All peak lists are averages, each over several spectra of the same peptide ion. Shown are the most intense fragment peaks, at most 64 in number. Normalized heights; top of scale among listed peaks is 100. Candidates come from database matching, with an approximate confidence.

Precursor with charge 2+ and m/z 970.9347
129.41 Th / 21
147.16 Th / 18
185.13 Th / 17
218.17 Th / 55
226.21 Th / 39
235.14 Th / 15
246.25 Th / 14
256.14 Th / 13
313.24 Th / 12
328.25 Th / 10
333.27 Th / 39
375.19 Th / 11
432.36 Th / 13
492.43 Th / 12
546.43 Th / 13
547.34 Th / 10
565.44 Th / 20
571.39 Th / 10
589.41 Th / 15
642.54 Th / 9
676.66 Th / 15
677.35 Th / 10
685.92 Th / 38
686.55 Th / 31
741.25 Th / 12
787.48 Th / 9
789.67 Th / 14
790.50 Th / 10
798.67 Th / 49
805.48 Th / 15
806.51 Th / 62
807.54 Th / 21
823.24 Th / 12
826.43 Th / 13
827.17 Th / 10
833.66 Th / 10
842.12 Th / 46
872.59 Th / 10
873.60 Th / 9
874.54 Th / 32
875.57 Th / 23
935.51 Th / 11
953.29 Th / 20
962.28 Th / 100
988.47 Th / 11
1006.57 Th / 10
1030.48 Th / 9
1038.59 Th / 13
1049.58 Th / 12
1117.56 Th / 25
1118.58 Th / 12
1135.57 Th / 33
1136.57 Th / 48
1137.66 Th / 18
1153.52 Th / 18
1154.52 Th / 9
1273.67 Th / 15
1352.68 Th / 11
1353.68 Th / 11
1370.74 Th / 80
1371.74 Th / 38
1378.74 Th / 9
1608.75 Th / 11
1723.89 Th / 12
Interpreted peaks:
147.16,y1
218.17,y2
328.25,b3-H2O
333.27,y3
432.36,y4
546.43,y5
571.39,b5
685.92,y12^2
787.48,b7-H2O
798.67,y14^2
805.48,b7
806.51,y7
807.54,y7 isotope
842.12,y15^2
874.54,b8-H2O
875.57,b8-H2O isotope
935.51,y8
962.28,precursor-H2O^2
988.47,b9-H2O
1006.57,b9
1049.58,y9
1117.56,b10-H2O
1118.58,b10-H2O isotope
1135.57,b10
1136.57,y10
1137.66,y10 isotope
1273.67,y11
1352.68,y12-H2O
1370.74,y12
1371.74,y12 isotope
1608.75,b14
1723.89,b15
ID: EESPQPHSNEPYNVDAK
Estimated probability: 99%
PTMs: none; Molecular formula: C82H121N23O32; Theoretical neutral mass: 1939.8548 Da; Intensity explained: 67%; Order taken from the database: P4-Q5, P11-Y12

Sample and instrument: Sampled organism(s): Zea mays. Fragmentation mode: HCD. MS2 resolution: low (0.5 m/z tolerance).